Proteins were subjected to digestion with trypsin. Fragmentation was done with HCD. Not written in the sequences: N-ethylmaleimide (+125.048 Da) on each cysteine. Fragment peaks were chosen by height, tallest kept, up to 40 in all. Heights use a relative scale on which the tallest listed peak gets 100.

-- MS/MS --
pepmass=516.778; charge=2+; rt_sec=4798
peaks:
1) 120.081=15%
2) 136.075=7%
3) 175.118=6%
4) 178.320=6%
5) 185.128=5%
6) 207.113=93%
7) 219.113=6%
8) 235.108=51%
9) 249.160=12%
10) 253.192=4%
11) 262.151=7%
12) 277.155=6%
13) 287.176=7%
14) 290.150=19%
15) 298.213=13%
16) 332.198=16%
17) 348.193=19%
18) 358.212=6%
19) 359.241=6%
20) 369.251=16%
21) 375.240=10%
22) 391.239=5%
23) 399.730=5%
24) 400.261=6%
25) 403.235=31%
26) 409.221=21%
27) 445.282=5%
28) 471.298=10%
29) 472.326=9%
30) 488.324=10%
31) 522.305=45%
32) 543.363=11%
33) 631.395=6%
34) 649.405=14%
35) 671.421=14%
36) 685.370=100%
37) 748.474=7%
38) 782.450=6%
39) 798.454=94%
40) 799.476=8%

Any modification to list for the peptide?
No reportable modification.

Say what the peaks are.
y1: 175.118
y2: 262.151
y3: 409.221
y4: 522.305
y5: 685.370
y6: 798.454
y6(2+): 399.730
b2: 235.108
b3: 348.193
a2: 207.113
int. LY-28: 249.160
int. LY: 277.155
imm(F): 120.081
imm(Y): 136.075

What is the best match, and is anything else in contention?
SFLYLFSR 0.99
Probable second peptide in the scan: LHLLTAVQQALLAR (3+, m/z 516.32): y3 359.241, y4 472.326, y5 543.363, b6 649.405, y6 671.421, b7 748.474, y7 799.476